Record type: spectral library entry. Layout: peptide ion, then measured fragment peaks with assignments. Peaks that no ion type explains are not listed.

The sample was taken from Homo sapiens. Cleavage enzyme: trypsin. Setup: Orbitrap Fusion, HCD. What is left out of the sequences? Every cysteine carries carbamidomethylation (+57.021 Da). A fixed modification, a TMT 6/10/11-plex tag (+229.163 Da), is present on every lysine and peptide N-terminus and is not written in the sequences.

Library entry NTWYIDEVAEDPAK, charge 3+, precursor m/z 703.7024
```text
136.075/27 (imm(Y))
159.092/22 (imm(W))
201.087/6 (int(AE))
217.081/10 (int(DE-CO))
229.117/12 (int(ID))
230.170/100 (cleaved tag)
245.076/26 (int(DE))
272.686/19 (y3 2+)
344.211/7 (b1)
376.275/69 (y1)
445.259/16 (b2)
447.314/23 (y2)
544.365/89 (y3)
603.350/7 (a3)
631.339/40 (b3)
659.393/14 (y4)
788.434/6 (y5)
794.403/58 (b4)
859.469/8 (y6)
907.485/15 (b5)
1022.515/32 (b6)
1151.553/24 (b7)
```
Estimated probability: 0.99

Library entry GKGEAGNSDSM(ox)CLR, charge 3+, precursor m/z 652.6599
```text
133.043/7 (imm(C(cam)))
158.092/6 (y1-NH3)
175.118/21 (y1)
230.170/19 (cleaved tag)
271.175/4 (y2-NH3)
288.201/4 (y2)
415.759/18 (b4 2+)
431.204/3 (y3-NH3)
448.232/3 (y3)
451.276/4 (b5 2+)
479.788/4 (b6 2+)
536.809/9 (b7 2+)
580.323/4 (b8 2+)
618.300/23 (y5-CH4SO)
631.327/100 (p-CH4SO 3+)
637.838/34 (b9 2+)
672.348/3 (b10-H2O 2+)
681.356/14 (b10 2+)
991.420/5 (y9-CH4SO)
```
Estimated probability: 0.99